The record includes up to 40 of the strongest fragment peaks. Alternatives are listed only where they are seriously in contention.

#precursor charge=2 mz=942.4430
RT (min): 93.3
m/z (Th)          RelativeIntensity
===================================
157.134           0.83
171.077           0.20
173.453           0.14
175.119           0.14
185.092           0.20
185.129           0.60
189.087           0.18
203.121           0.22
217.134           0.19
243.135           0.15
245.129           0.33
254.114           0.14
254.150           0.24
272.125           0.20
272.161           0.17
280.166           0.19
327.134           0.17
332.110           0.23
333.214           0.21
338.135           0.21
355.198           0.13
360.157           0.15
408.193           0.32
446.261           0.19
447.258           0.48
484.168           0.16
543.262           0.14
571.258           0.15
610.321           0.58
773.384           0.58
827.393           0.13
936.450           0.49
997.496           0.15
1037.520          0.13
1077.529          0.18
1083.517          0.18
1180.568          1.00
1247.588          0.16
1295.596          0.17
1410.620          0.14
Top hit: ALSTTDDPFYYYNSVK
Match confidence: almost certain
Modifications: none
Formula: C87H122N18O29
Mass error: +4.7 ppm
Source protein: Uncharacterized protein (HMPREF0397_0878, D5RCE3)
Species: Fusobacterium nucleatum
Marked peaks: 333.214 -> y3 | 447.258 -> y4 | 610.321 -> y5 | 773.384 -> y6 | 936.450 -> y7 | 1083.517 -> y8 | 1180.568 -> y9 | 1295.596 -> y10 | 1410.620 -> y11 | 185.129 -> b2 | 272.161 -> b3 | 254.150 -> b3-H2O | 355.198 -> b4-H2O | 157.134 -> a2 | 171.077 -> int ST-H2O | 189.087 -> int ST | 217.134 -> int PF-CO | 245.129 -> int PF | 327.134 -> int YY | 332.110 -> int TDD | 360.157 -> int DPF | 408.193 -> int PFY | 571.258 -> int PFYY

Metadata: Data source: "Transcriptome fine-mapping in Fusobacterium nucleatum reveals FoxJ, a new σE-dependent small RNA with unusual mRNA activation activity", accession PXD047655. Source organism: Fusobacterium nucleatum subsp. nucleatum ATCC 23726. Experimental condition: strain: ATCC 23726; material: cells; genome: NZ_CP028109.1. The proteins had been digested by trypsin. Run on Orbitrap Fusion, fragmented with HCD.